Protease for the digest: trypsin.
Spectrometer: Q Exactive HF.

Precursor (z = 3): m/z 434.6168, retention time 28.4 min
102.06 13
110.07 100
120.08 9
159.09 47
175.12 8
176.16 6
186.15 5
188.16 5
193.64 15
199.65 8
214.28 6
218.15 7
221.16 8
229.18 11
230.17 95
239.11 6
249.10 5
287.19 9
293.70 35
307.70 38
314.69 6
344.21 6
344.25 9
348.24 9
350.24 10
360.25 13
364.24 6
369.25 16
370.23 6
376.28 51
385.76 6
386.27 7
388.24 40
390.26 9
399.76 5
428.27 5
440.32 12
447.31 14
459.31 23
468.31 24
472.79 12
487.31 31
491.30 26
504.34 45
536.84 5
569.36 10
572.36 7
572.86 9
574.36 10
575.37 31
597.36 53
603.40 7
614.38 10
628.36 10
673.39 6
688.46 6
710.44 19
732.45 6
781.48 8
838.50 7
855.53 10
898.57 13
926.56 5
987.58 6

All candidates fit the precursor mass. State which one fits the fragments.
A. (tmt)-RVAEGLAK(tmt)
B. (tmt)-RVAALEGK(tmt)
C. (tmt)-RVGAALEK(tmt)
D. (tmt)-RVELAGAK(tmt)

Selected: D, (tmt)-RVELAGAK(tmt).

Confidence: very high, 99%
Peak identities: [(376.28, "y1"), (447.31, "y2"), (504.34, "y3"), (575.37, "y4"), (688.46, "y5"), (193.64, "b1++"), (614.38, "b3"), (307.70, "b3++"), (364.24, "b4++"), (399.76, "b5++"), (855.53, "b6"), (428.27, "b6++"), (926.56, "b7"), (487.31, "y3-NH3"), (468.31, "b2-NH3"), (597.36, "b3-NH3"), (710.44, "b4-NH3"), (781.48, "b5-NH3"), (838.50, "b6-NH3"), (898.57, "a7"), (102.06, "immonium E"), (230.17, "cleaved tag")]